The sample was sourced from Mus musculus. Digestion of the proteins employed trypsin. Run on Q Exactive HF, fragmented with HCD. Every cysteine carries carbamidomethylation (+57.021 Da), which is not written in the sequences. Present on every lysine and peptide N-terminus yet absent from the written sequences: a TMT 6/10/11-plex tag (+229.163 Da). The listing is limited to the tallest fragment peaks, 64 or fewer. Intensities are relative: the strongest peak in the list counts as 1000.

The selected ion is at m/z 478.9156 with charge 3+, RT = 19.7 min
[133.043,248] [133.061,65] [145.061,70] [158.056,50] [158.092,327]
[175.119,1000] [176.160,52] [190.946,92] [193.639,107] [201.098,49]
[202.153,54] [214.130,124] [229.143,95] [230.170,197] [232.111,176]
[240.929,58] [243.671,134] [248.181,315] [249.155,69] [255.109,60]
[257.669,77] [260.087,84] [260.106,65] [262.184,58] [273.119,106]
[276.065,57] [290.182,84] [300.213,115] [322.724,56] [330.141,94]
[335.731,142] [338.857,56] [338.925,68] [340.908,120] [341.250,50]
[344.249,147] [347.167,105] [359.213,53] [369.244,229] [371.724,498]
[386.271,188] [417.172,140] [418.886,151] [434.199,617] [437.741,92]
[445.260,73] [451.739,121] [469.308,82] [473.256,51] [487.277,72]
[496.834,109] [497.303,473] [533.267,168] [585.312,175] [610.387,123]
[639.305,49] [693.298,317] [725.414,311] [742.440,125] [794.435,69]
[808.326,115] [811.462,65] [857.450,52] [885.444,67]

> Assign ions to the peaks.
175.12: y1 +R | 347.17: y3 +GD | 434.20: y4 +S | 533.27: y5 +V | 693.30: y6 +C | 808.33: y7 +D | 386.27: b1 +R | 193.64: b1^2 | 257.67: b2^2 +Q | 742.44: b4 +LD | 371.72: b4^2 | 451.74: b5^2 +C | 158.09: y1-NH3 | 273.12: y2-NH3 | 330.14: y3-NH3 | 417.17: y4-NH3 | 497.30: b2-NH3 | 249.16: b2-NH3^2 | 610.39: b3-NH3 | 725.41: b4-NH3 | 885.44: b5-NH3 | 145.06: internal-SG | 232.11: internal-CV-CO | 260.09: internal-SGD | 260.11: internal-CV | 276.07: internal-DC | 133.04: C(cam) immonium | 230.17: intact tag

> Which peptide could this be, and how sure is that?
RQLDCVSGDR
Certainty: confident

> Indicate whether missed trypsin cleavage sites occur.
1 left uncut: after R1.

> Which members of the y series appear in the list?
y1, y3, y4, y5, y6 and y7.